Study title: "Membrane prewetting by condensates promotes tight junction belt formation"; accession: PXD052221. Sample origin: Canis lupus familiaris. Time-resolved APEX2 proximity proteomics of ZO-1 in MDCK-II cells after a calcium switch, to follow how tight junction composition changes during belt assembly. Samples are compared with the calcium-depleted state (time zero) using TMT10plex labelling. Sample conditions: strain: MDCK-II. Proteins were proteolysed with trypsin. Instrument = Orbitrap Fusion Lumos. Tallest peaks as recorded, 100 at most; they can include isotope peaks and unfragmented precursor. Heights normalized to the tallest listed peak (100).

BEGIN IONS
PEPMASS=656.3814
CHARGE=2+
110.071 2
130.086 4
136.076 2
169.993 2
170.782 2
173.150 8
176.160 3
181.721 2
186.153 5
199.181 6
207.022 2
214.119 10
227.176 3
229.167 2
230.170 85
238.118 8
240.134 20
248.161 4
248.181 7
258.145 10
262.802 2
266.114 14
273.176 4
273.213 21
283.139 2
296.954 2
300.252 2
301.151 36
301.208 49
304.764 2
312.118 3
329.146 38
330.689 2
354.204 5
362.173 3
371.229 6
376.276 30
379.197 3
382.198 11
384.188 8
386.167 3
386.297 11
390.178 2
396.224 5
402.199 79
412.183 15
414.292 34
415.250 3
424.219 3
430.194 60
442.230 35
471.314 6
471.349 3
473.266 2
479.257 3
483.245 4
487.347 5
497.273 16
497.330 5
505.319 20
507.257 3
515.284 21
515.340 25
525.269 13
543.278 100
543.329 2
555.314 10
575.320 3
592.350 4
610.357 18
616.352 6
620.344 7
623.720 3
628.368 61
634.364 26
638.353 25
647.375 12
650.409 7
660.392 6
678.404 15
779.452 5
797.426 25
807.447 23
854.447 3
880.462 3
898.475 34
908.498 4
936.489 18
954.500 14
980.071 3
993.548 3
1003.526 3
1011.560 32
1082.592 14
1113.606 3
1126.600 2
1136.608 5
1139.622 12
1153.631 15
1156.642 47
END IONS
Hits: {"(tmt)-ALTYEEK(tmt)": "99%"}
Chemical formula: C54[13C]8H100N10[15N]2O18
Theoretical neutral mass: 1310.7488 Da
Explained intensity: 38%
Bonds covered: 6 of 6
Source protein: Tubulin-specific chaperone D (TBCD, A0A8C0NW79)
Protein positions: 449-455
Organism: Canis lupus
Observed mass: 1310.748 Da
Ions assigned: 136.08 is immonium Y, 230.17 is tag ion, 273.21 is a1, 301.21 is b1, 376.28 is y1, 386.30 is a2, 414.29 is b2, 487.35 is a3, 497.27 is y6-H2O 2+, 497.33 is b3-H2O, 505.32 is y2, 515.34 is b3, 616.35 is y3-H2O, 634.36 is y3, 647.38 is p-H2O 2+, 650.41 is a4, 660.39 is b4-H2O, 678.40 is b4, 779.45 is a5, 797.43 is y4, 807.45 is b5, 880.46 is y5-H2O, 898.48 is y5, 908.50 is a6, 936.49 is b6, 993.55 is y6-H2O, 1011.56 is y6